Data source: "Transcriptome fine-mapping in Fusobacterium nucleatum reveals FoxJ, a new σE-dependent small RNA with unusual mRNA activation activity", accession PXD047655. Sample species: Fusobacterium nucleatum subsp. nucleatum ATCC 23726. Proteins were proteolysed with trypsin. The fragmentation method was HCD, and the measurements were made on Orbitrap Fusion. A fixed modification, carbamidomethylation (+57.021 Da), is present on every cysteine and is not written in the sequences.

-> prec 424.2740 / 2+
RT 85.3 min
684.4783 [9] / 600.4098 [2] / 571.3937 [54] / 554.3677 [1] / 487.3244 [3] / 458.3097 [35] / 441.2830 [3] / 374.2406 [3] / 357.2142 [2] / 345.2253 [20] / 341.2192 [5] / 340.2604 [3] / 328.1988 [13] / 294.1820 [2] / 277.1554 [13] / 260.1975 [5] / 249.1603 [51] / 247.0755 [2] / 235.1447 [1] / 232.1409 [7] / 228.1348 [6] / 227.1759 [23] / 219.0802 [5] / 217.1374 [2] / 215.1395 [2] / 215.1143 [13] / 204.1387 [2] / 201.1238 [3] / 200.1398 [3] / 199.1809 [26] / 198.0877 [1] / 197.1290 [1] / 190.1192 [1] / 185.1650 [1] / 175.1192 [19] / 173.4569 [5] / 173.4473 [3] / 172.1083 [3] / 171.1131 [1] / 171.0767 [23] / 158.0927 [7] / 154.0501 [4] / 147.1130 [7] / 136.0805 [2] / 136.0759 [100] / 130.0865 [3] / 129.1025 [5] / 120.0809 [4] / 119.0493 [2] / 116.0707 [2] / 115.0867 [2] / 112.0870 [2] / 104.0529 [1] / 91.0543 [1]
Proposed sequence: YLIIIGR, very strong, 99%
Modifications: none; Molecular formula: C41H70N10O9; Share of listed intensity explained: 77%; Bond coverage: 6 of 6; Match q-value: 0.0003; Source protein: AMP-binding enzyme (HMPREF0397_1293, D5RDK8); Organism: Fusobacterium nucleatum; Neutral mass: 846.533 Da
Peak assignments: 112.0870: immonium R-NH3; 136.0759: immonium Y; 158.0927: y(1)-NH3; 171.1131: int IG; 175.1192: y(1); 199.1809: int LI-CO; 215.1143: y(2)-NH3; 227.1759: int LI; 232.1409: y(2); 249.1603: a(2); 277.1554: b(2); 328.1988: y(3)-NH3; 340.2604: int LII; 345.2253: y(3); 441.2830: y(4)-NH3; 458.3097: y(4); 554.3677: y(5)-NH3; 571.3937: y(5); 684.4783: y(6)